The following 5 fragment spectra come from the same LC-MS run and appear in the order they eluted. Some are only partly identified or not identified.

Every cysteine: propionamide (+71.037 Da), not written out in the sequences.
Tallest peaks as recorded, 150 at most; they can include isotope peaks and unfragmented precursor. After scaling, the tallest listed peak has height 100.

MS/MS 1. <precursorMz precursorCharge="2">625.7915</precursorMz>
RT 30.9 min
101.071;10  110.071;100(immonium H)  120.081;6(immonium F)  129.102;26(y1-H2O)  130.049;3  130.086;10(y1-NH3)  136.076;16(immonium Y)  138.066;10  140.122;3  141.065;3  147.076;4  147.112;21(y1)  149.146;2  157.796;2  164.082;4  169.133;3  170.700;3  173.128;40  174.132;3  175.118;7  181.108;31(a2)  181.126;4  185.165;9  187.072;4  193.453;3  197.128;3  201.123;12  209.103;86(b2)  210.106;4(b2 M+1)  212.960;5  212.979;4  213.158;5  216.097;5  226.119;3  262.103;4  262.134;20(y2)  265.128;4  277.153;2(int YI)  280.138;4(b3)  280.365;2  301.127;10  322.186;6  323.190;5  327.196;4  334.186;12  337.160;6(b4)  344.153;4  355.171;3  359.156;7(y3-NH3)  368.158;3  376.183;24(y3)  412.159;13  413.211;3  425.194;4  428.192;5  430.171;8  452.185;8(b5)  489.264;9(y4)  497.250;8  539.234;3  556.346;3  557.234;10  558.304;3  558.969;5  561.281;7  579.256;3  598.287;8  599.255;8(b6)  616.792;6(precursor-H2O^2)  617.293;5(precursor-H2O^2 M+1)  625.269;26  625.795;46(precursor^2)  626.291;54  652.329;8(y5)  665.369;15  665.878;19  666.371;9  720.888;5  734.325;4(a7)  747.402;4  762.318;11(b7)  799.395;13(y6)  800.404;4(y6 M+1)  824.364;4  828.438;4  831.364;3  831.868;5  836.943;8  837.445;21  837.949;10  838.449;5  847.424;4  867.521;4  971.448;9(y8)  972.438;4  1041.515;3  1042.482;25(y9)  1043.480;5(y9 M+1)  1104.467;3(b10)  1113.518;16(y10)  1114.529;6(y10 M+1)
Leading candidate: HAAGN[Deamidated]FYINDK
Match confidence: 0.99
Elemental formula: C56H79N15O18
Precursor neutral mass: 1249.568 Da
Order taken from the database: none

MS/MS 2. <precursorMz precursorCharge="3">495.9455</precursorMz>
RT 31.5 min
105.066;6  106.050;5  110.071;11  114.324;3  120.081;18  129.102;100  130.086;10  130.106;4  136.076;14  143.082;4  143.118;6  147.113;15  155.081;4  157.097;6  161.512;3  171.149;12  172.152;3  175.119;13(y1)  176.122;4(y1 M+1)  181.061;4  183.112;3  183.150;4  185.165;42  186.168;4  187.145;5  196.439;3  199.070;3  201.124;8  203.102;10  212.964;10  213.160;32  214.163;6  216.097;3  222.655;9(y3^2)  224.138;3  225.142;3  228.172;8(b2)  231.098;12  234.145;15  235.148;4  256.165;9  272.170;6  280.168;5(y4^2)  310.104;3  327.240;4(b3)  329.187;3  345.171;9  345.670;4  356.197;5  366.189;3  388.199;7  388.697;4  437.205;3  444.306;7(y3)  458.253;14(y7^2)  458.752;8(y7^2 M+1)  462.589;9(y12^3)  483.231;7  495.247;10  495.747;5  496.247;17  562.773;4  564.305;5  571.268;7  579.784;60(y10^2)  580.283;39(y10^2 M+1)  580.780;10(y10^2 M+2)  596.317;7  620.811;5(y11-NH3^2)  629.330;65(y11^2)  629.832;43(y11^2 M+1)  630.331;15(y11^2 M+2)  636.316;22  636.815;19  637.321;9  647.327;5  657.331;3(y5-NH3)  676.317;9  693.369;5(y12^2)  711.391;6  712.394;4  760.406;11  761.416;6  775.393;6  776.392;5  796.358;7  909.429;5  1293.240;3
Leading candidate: VKVGADLQDDIRR picked at isotope +1
Match confidence: 0.99
Elemental formula: C62H109N21O21
Precursor neutral mass: 1484.815 Da (M+1 peak)
Order taken from the database: G4-D6, L7-D9, I11-R12

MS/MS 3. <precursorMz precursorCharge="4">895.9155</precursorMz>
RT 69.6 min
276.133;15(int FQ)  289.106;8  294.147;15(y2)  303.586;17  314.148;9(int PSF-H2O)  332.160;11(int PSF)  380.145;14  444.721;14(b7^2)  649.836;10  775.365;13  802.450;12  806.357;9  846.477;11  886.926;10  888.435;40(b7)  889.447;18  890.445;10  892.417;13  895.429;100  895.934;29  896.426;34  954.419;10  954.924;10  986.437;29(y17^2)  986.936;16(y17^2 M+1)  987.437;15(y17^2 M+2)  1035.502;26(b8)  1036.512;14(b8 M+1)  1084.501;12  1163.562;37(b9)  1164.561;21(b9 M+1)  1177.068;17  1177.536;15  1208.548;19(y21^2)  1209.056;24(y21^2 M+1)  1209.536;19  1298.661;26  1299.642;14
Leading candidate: FRCPEALFQPSFLGMESCGIHETTFNSIM[Oxidation]K picked at isotope +2
Match confidence: 0.45
Also possible: FRCPEALFQPSFLGM[Oxidation]ESCGIHETTFNSIMK picked at isotope +2 - 0.10
Precursor neutral mass: 3579.633 Da (M+2 peak)

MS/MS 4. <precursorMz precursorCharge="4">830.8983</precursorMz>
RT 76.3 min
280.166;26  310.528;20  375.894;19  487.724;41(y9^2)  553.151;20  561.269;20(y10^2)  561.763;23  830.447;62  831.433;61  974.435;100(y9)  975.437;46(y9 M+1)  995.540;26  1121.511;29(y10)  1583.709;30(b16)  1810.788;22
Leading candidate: YVGGSNDKGLGM[Oxidation]GMTVPISFAVFPSDDGDLQK picked at isotope +2
Match confidence: 0.30
Also possible: YVGGSNDKGLGMGM[Oxidation]TVPISFAVFPSDDGDLQK picked at isotope +2 - 0.30
Precursor neutral mass: 3319.564 Da (M+2 peak)

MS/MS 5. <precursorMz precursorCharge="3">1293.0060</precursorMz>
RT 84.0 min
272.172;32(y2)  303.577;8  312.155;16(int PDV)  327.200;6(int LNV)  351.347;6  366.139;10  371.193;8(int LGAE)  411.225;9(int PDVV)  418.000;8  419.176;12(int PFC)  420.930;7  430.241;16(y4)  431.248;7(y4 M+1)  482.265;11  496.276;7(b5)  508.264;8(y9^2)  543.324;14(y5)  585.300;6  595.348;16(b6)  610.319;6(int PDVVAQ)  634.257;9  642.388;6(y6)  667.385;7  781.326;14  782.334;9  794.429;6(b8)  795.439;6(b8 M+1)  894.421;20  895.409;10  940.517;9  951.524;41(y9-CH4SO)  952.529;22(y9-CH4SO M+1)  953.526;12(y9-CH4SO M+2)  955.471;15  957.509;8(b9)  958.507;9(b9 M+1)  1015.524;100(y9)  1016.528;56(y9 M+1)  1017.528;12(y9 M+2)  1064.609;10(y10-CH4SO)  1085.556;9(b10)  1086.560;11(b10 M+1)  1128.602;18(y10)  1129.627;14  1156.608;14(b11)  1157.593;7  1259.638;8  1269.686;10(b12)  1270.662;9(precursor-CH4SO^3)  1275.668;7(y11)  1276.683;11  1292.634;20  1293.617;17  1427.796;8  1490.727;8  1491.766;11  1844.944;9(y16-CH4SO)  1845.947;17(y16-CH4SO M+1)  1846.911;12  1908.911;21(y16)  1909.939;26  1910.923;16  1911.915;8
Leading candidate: ALPDVVAQYQALGAELNVLPFCSQFIPM[Oxidation]EVISAPR picked at isotope +3
Match confidence: 0.50
Also possible: ALPDVVAQYQALGAELNVLPFCSQ[Deamidated]FIPM[Oxidation]EVISAPR picked at isotope +2 - 0.35
Precursor neutral mass: 3875.996 Da (M+3 peak)

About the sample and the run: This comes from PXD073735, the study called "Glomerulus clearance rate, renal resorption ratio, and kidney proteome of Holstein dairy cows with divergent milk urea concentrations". Taxonomy: Bos taurus. Proteolysis was carried out with trypsin. Run on Q Exactive HF.